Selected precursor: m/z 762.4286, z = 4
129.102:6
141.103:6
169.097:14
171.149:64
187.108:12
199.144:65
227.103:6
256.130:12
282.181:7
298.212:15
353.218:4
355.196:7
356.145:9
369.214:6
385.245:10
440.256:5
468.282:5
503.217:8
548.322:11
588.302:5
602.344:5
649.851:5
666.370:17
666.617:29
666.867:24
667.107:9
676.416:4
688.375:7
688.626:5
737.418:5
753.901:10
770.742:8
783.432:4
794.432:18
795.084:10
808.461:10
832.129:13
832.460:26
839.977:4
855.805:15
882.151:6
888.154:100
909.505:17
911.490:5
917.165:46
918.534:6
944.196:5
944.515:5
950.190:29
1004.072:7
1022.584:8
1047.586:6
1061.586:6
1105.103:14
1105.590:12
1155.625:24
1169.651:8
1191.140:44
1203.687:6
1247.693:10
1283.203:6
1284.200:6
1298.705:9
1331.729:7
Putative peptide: VVVSPAIATSDAEKIFSKGVEEIKPYLR - 0.99
Cleavages seen: 18 of 27; From protein: Peroxidase (Celly_1157, F0RFN7); Protein's organism: Cellulophaga lytica; Precursor neutral mass: 3045.685 Da; Order not fixed by the main ion series: A12-K14, F16-K18, G19-V20, E22-I23, Y26-R28
Fragment ions: 141.103 [int PA-CO], 169.097 [int PA], 171.149 [a2], 187.108 [int VS], 199.144 [b2], 256.130 [int SPA], 282.181 [int PAI], 298.212 [b3], 353.218 [int PAIA], 355.196 [int VSPA], 369.214 [int SPAI], 385.245 [b4], 468.282 [int EIKP], 548.322 [y4], 602.344 [y10^2], 676.416 [y5], 770.742 [y20^3], 783.432 [y13^2], 794.432 [y21^3], 832.129 [y22^3], 832.460 [y22^3 M+1], 839.977 [y14^2], 855.805 [y23^3], 888.154 [y24^3], 917.165 [y25^3], 918.534 [y7], 950.190 [y26^3], 1004.072 [y17^2], 1047.586 [y8], 1061.586 [y18^2], 1105.103 [y19^2], 1155.625 [y20^2], 1191.140 [y21^2], 1203.687 [y10], 1247.693 [y22^2], 1283.203 [y23^2], 1298.705 [b25^2], 1331.729 [y24^2]

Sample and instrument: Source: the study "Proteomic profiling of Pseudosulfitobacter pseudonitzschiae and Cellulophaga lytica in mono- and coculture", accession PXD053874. Organisms in this study: Cellulophaga lytica and Pseudosulfitobacter pseudonitzschiae. Experimental condition: material: cells from agar colonies; medium: RMAR agar (1.2% agar). For digestion, trypsin was used. Tandem mass spectra were obtained on Orbitrap Exploris 480 by means of HCD fragmentation.